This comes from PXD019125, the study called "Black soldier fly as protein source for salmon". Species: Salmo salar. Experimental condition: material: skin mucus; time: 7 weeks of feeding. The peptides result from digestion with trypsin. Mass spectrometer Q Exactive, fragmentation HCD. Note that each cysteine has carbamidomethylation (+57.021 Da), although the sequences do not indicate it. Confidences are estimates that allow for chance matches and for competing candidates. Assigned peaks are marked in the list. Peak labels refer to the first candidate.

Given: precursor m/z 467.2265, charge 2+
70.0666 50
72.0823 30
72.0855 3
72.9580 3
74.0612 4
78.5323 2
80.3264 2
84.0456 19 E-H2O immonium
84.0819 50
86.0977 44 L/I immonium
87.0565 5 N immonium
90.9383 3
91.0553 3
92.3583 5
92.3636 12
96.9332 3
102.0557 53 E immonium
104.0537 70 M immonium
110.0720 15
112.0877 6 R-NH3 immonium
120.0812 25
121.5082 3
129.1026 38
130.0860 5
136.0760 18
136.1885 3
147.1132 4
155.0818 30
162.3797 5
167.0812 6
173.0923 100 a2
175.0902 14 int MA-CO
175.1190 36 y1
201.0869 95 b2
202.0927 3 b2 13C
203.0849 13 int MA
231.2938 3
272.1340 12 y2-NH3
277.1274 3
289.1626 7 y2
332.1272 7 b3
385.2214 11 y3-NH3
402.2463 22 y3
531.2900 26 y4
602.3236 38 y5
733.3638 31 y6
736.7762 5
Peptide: AEMAELNR
P(correct): 99%
Modified residues: none | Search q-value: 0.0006 | Protein match: Keratin, type II cytoskeletal cochleal (LOC106572750, A0A1S3MHY1) | Position in protein: 390-397 | Species: Salmo salar | Observed mass: 932.438 Da